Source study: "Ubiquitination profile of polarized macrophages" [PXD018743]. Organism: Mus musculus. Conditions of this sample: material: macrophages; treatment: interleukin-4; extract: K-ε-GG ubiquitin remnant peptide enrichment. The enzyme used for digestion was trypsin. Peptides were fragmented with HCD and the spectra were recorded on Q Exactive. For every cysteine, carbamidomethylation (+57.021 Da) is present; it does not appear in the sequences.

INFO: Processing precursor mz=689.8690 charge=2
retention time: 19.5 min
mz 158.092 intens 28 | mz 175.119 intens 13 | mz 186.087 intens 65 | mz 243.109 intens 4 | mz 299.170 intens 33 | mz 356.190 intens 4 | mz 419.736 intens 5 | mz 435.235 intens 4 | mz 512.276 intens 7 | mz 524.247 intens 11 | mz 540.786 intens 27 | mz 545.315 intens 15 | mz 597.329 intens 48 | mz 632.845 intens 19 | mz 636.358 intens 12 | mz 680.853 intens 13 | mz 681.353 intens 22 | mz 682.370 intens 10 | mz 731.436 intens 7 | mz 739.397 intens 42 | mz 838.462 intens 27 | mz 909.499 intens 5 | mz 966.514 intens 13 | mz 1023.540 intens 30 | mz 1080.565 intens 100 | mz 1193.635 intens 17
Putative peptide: NALGGGAVGHQK[GG]R - 0.99
Chemical formula: C56H95N23O18 | Monoisotopic mass: 1377.7225 Da | Matched intensity: 96% | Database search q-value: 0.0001 | Species: Mus musculus | Measured neutral mass: 1377.723 Da | Order taken from the database: Q11-K12
What each peak is: 158.092 [a2], 175.119 [y1], 186.087 [b2], 243.109 [GGGA internal], 299.170 [b3], 356.190 [b4], 419.736 [y6^2], 512.276 [y9^2], 524.247 [b7-17], 540.786 [y10^2], 545.315 [y3], 597.329 [y11^2], 632.845 [y12^2], 680.853 [precursor-18^2], 681.353 [precursor-17^2], 682.370 [y4], 739.397 [y5], 838.462 [y6], 909.499 [y7], 966.514 [y8], 1023.540 [y9], 1080.565 [y10], 1193.635 [y11]